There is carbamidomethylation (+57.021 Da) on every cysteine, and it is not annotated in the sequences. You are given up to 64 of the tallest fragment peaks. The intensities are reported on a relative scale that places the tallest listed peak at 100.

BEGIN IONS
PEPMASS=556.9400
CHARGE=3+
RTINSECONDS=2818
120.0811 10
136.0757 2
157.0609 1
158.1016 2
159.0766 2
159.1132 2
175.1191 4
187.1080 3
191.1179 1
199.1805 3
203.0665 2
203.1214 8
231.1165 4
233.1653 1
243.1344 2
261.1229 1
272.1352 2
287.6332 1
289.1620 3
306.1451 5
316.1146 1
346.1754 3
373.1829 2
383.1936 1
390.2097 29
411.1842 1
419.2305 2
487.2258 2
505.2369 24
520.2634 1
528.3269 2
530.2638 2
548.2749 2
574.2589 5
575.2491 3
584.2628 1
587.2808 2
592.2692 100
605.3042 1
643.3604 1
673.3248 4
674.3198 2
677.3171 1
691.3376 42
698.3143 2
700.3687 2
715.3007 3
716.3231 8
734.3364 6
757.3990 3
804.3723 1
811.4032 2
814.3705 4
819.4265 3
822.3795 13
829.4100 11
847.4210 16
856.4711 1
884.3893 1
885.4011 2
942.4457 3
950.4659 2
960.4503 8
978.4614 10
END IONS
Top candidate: TGFLEQ[+0.9840]GLMVSDTNR - 0.90
Error: +9.4 ppm | Share of listed intensity explained: 87% | Protein match: Cyclic nucleotide-gated channel alpha-3 (CNGA3, Q16281) | Position in protein: 224-238 | Organism: Homo sapiens | Observed mass: 1667.798 Da
Peak annotations:
- immonium F, 120.0811
- b2, 159.0766
- VS-CO internal, 159.1132
- y1, 175.1191
- VS internal, 187.1080
- SD internal, 203.0665
- MV-CO internal, 203.1214
- MV internal, 231.1165
- LE internal, 243.1344
- y2-NH3, 272.1352
- y5-H2O^2, 287.6332
- y2, 289.1620
- b3, 306.1451
- EQ[+0.9840]G internal, 316.1146
- y6^2, 346.1754
- y3-NH3, 373.1829
- y3, 390.2097
- b4, 419.2305
- y4-H2O, 487.2258
- y4, 505.2369
- b5-H2O, 530.2638
- b5, 548.2749
- y5-H2O, 574.2589
- y5, 592.2692
- y6-H2O, 673.3248
- b6, 677.3171
- y6, 691.3376
- b7-H2O, 716.3231
- b7, 734.3364
- y7-H2O, 804.3723
- a8, 819.4265
- y7, 822.3795
- b8-H2O, 829.4100
- b8, 847.4210
- a9, 950.4659
- b9-H2O, 960.4503
- b9, 978.4614

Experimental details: The sample was prepared from Homo sapiens. Digest: trypsin. MS2 fragmentation method: HCD.